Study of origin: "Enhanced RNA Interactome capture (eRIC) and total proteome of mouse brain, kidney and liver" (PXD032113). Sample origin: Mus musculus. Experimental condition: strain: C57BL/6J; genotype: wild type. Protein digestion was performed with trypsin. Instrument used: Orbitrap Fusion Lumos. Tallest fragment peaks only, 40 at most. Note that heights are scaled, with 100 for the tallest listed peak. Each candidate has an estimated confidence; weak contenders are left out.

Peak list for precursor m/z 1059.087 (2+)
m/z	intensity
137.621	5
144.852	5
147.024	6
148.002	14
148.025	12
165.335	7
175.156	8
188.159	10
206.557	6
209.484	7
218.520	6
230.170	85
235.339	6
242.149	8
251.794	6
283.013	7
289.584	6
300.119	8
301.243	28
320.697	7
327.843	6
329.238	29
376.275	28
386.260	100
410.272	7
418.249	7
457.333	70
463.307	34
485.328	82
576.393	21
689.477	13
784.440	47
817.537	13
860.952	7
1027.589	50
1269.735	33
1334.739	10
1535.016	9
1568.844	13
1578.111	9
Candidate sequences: {"[+229.1629]-VGVPSDPSANM[+15.9949]GALISK[+229.1629]": "99%"}
Molecular formula: C86[13C]8H159N21[15N]2O29S | Explained intensity: 73% | Bonds covered: 9 of 16 | Source protein: 2-aminomuconic semialdehyde dehydrogenase (Aldh8a1, Q8BH00)
Labelled peaks: 230.17 = intact tag, 242.15 = internal GAL, 300.12 = internal PSD, 301.24 = a1, 329.24 = b1, 376.28 = y1, 386.26 = b2, 457.33 = a3, 463.31 = y2, 485.33 = b3, 576.39 = y3, 689.48 = y4, 784.44 = b6, 817.54 = y6, 1269.74 = y11-CH4SO, 1568.84 = y14-CH4SO